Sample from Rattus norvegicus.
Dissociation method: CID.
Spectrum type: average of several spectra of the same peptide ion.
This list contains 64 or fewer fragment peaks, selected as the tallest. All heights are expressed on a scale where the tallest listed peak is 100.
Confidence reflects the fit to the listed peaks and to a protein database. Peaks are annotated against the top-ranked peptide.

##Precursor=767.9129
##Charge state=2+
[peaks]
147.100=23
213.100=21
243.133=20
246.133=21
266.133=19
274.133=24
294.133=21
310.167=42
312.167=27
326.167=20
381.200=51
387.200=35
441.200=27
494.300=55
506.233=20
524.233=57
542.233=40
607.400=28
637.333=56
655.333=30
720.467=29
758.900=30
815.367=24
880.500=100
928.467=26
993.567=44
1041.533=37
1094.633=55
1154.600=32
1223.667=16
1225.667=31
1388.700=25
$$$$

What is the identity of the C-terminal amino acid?
Lysine, i.e. K.

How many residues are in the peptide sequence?
A total of 13 residues.

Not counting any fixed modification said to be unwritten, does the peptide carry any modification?
Yes. Modification entry: cyclisation to pyroglutamate on Q1 and carbamidomethylation on C7.

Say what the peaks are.
310.167: y2, 381.200: y3, 494.300: y4, 607.400: y5, 720.467: y6, 880.500: y7, 993.567: y8, 1094.633: y9, 1223.667: y10, 312.167: b3, 441.200: b4, 542.233: b5, 655.333: b6, 815.367: b7, 928.467: b8, 1041.533: b9, 1154.600: b10, 1225.667: b11, 1388.700: b12, 524.233: b5-H2O, 637.333: b6-H2O, 758.900: precursor-H2O²⁺, 243.133: int LE

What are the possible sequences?
Q[Gln->pyro-Glu]SLETIC[Carbamidomethyl]LLLAYK (99%)

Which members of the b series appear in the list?
b3, b4, b5, b6, b7, b8, b9, b10, b11 and b12.

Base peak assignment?
The signal at m/z 880.500 is annotated y7: the last 7 residues (CLLLAYK), charge 1+.

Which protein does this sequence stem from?
Serine/threonine-protein phosphatase PP1-alpha catalytic subunit (Ppp1ca, P62138), residues 99 to 111; the same sequence is also encoded elsewhere (other genes: 2).

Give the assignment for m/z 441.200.
m/z 441.200 corresponds to b4, i.e. the first 4 residues (QSLE), charge 1+.